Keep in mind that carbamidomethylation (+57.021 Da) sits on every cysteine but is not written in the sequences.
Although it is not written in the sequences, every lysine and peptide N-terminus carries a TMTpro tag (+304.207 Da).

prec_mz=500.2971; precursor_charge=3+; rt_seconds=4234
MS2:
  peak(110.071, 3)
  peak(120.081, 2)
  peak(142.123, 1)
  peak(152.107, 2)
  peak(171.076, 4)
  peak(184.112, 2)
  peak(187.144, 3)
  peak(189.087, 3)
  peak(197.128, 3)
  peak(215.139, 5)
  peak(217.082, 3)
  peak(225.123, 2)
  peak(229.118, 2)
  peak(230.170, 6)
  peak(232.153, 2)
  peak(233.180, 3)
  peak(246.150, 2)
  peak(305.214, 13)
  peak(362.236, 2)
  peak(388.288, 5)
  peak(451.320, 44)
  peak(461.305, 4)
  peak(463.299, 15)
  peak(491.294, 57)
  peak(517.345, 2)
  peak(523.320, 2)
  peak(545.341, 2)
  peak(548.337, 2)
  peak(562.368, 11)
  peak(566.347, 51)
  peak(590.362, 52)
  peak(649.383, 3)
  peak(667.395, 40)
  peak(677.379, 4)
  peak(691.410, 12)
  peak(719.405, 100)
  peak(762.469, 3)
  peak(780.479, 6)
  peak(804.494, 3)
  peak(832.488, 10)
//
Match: WVELTDK (prob. 99%)
Modifications: only the fixed ones; Chemical formula: C57[13C]14H113N11[15N]4O19; Calculated mass: 1497.8688 Da; Matched intensity: 90%; Bond coverage: 6 of 6; From protein: Microtubule-actin cross-linking factor 1 (Macf1, D3ZHV2); Position in protein: 2602-2608; Species: Rattus norvegicus; Observed mass: 1497.869 Da; Residues the ladder does not order: none
Fragment annotation:
* 187.144 = int(LT-CO)
* 189.087 = int(TD-CO)
* 197.128 = int(LT-H2O)
* 215.139 = int(LT)
* 217.082 = int(TD)
* 229.118 = int(VE)
* 305.214 = intact tag
* 451.320 = y1
* 463.299 = a1
* 491.294 = b1
* 548.337 = y2-H2O
* 562.368 = a2
* 566.347 = y2
* 590.362 = b2
* 649.383 = y3-H2O
* 667.395 = y3
* 691.410 = a3
* 719.405 = b3
* 762.469 = y4-H2O
* 780.479 = y4
* 804.494 = a4
* 832.488 = b4

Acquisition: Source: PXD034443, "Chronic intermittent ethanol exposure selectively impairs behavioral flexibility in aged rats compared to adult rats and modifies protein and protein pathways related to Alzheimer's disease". Organism(s): Rattus norvegicus. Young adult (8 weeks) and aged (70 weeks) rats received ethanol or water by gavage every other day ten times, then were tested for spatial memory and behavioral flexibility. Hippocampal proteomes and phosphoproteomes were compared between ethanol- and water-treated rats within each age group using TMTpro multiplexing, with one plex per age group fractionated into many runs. Conditions of this sample: material: hippocampus; time: aged (70 weeks old at start); tmt mix: ethanol gavage and water gavage rats; fraction: 7. The peptides come from proteins digested with trypsin. Recorded on Q Exactive HF.